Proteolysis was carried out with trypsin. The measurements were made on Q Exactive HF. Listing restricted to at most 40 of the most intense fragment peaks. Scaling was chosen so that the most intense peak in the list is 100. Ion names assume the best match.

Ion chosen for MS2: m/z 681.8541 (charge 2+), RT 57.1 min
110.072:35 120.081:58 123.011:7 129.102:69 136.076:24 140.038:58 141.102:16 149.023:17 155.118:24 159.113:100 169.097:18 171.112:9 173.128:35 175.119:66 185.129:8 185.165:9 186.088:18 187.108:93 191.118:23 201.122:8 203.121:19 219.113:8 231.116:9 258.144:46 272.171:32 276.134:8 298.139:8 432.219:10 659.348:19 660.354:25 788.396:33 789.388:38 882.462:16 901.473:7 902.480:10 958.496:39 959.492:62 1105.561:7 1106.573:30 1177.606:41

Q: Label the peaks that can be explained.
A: 175.119: y1+; 432.219: y3+; 659.348: y5+; 788.396: y6+; 901.473: y7+; 958.496: y8+; 1105.561: y9+; 187.108: b2+; 258.144: b3+; 169.097: b2-H2O+; 159.113: a2+; 171.112: internal-VA; 191.118: internal-AF-CO; 219.113: internal-AF; 276.134: internal-AFG; 120.081: F immonium

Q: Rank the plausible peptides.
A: {"SVAFGLEQVQER": 0.99}

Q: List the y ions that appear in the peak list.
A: y1, y3, y5, y6, y7, y8 and y9.

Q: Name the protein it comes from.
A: Chromosome segregation protein SMC (smc, A0ACD4B1L5, Microbacterium maritypicum), residues 286 to 297.